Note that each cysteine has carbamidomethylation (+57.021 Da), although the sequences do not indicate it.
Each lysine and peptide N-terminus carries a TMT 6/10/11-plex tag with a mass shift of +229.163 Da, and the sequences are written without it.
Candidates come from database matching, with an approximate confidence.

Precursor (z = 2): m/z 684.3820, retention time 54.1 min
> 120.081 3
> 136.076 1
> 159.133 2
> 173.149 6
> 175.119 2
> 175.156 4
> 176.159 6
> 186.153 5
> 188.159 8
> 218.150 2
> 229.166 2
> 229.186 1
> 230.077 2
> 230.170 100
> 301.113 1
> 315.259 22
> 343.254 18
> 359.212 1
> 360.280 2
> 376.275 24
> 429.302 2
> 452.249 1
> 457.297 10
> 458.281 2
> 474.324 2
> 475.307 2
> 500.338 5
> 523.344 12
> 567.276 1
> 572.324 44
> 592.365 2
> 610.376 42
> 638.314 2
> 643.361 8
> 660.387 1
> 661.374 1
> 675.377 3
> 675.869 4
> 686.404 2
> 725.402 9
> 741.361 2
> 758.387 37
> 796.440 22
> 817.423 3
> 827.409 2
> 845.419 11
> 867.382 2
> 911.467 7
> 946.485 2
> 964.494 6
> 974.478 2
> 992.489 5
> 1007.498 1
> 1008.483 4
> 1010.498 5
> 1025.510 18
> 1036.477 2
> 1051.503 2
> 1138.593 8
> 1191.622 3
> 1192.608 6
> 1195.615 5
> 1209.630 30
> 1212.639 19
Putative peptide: INDADSFK (prob. 0.99)
Modified residues: only the fixed ones
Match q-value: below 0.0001
Precursor neutral mass: 1366.749 Da
Annotation:
120.081: Imm-F
230.077: int ND
230.170: intact tag
301.113: int NDA
315.259: a1
343.254: b1
376.275: y1
429.302: a2
457.297: b2
523.344: y2
572.324: b3
592.365: y3-H2O
610.376: y3
643.361: b4
675.377: parent-H2O 2+
675.869: parent-NH3 2+
725.402: y4
741.361: b5-NH3
758.387: b5
796.440: y5
817.423: a6
827.409: b6-H2O
845.419: b6
911.467: y6
964.494: a7
974.478: b7-H2O
992.489: b7
1007.498: y7-H2O
1008.483: y7-NH3
1025.510: y7

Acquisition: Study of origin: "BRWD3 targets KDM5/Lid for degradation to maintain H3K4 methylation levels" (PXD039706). Species: Drosophila melanogaster. Conditions of this sample: material: embryos; time: 18-24 h after egg laying; extract: anti-HA immunoprecipitation; mixed conditions: BRWD3-HA IP and Oregon-R control IP, 3 replicates each. The proteins were cleaved with trypsin. Fragmentation: HCD; instrument: Orbitrap Fusion.